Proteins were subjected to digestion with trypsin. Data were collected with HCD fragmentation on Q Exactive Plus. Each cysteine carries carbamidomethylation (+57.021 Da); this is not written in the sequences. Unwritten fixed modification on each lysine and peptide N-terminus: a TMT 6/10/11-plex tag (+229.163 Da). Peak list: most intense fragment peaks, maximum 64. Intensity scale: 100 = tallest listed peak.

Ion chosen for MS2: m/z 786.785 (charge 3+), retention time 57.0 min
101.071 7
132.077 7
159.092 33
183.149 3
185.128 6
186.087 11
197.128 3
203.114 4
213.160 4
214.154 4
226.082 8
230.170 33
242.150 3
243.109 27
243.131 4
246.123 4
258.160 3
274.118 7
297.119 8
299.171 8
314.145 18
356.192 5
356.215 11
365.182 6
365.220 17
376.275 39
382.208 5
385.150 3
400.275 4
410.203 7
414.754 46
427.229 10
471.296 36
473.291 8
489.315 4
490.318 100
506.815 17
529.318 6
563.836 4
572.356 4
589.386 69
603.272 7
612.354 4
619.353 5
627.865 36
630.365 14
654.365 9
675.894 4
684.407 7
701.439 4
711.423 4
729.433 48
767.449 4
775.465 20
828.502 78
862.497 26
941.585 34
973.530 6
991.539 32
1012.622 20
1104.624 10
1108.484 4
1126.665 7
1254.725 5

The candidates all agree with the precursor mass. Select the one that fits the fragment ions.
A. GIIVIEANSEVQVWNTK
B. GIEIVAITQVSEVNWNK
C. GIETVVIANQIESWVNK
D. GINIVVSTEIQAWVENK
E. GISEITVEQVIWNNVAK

Choose C, GIETVVIANQIESWVNK.

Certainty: 99%
Fragment annotation: 376.275 y1 | 490.318 y2 | 589.386 y3 | 775.465 y4 | 862.497 y5 | 991.539 y6 | 1104.624 y7 | 400.275 b2 | 529.318 b3 | 630.365 b4 | 729.433 b5 | 828.502 b6 | 941.585 b7 | 1012.622 b8 | 1126.665 b9 | 1254.725 b10 | 473.291 y2-NH3 | 572.356 y3-NH3 | 973.530 y6-H2O | 612.354 b4-H2O | 711.423 b5-H2O | 701.439 a5 | 185.128 int(IA) | 186.087 int(AN) | 213.160 int(VI) | 214.154 int(QI-CO) | 242.150 int(QI) | 243.109 int(NQ) | 243.131 int(IE) | 246.123 int(SW-CO) | 274.118 int(SW) | 299.171 int(IAN) | 314.145 int(ANQ) | 356.192 int(NQI) | 427.229 int(IANQ) | 101.071 Q immonium | 159.092 W immonium | 230.170 cleaved tag